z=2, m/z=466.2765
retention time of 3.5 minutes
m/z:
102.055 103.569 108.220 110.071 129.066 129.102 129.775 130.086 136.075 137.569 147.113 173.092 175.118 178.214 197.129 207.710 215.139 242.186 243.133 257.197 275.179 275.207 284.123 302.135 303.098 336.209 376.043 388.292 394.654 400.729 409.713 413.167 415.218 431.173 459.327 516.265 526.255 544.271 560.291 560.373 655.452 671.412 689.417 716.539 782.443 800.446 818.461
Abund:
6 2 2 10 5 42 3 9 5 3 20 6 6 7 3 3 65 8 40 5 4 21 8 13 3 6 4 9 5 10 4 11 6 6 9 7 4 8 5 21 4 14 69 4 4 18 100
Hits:
#1 IEETALKK [0.99]
Modified residues: none
Matched intensity: 81%
Bonds covered: 7 of 7
Measured neutral mass: 930.538 Da
Order not shown by the fragments: none
Peak assignments: 102.055 E immonium, 129.102 y1-H2O, 130.086 y1-NH3, 147.113 y1, 173.092 int(TA), 215.139 a2, 242.186 int(LK), 243.133 b2, 257.197 y2-H2O, 275.207 y2, 284.123 int(ETA-H2O), 302.135 int(ETA), 336.209 y6-H2O²⁺, 388.292 y3, 400.729 y7-H2O²⁺, 415.218 int(ETAL), 431.173 int(EETA), 459.327 y4, 560.373 y5, 671.412 y6-H2O, 689.417 y6, 800.446 y7-H2O, 818.461 y7

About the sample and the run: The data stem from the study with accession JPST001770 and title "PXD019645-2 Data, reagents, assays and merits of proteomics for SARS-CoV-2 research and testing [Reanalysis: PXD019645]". Proteolysis: trypsin. Spectra were acquired on Orbitrap Fusion Lumos.